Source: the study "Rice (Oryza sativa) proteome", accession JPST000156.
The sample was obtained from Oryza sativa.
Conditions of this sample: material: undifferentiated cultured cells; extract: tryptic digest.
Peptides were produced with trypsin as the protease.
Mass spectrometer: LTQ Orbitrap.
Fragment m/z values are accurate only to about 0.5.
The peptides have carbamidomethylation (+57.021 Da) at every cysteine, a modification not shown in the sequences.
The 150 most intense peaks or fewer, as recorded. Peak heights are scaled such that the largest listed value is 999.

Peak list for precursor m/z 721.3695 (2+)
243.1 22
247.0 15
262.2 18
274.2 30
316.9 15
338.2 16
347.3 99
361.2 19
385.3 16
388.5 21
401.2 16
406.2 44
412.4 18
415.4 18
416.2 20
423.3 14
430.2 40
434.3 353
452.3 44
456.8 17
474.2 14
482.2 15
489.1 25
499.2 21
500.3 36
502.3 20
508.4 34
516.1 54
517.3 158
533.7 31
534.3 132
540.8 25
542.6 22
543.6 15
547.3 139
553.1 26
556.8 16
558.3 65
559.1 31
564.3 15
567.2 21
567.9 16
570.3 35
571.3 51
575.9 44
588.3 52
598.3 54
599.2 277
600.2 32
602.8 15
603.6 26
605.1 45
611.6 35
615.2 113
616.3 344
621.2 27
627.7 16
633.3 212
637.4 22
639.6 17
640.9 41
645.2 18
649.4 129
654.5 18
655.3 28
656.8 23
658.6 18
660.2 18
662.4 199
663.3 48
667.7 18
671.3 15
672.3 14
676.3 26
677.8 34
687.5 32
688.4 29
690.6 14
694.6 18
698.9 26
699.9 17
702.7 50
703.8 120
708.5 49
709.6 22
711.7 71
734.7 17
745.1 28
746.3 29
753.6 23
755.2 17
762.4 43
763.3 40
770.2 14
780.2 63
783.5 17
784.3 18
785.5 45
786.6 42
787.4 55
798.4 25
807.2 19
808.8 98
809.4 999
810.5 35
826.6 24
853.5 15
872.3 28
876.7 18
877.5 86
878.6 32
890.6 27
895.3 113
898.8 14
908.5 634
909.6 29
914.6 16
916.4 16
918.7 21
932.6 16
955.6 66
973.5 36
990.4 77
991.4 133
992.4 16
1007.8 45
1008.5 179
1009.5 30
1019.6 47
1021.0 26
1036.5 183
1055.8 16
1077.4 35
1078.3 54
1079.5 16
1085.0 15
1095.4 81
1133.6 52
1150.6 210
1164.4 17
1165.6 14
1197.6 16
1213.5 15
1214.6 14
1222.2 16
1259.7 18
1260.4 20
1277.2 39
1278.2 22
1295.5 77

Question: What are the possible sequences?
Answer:
* SGFNQVFDISSLK | confident

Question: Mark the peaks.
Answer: b3-H2O at 274.2; y3 at 347.3; b4 at 406.2; y4 at 434.3; b5-H2O at 516.1; b5-NH3 at 517.3; b5 at 534.3; y5 at 547.3; b6-H2O at 615.2; b6-NH3 at 616.3; b6 at 633.3; y11^2 at 649.4; y6 at 662.4; y6 iso1 at 663.3; b7-H2O at 762.4; y7 at 809.4; y7 iso1 at 810.5; b8-H2O at 877.5; b8-H2O iso1 at 878.6; y8-H2O at 890.6; b8 at 895.3; y8 at 908.5; y8 iso1 at 909.6; b9-H2O at 990.4; b9-NH3 at 991.4; b9-NH3 iso1 at 992.4; b9 at 1008.5; b9 iso1 at 1009.5; y9 at 1036.5; b10 at 1095.4; y10-NH3 at 1133.6; y10 at 1150.6

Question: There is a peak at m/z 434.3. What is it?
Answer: The peak at m/z 434.3 comes from y4, that is, the last 4 residues (SSLK), charge 1+.

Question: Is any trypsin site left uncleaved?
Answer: It has none.

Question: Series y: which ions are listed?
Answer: y3, y4, y5, y6, y7, y8, y9, y10 and y11.

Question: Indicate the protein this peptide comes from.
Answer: HECT-type E3 ubiquitin transferase (B1370C05.20, Q6YU89), residues 1623 to 1635; number of other genes with the same peptide: 2.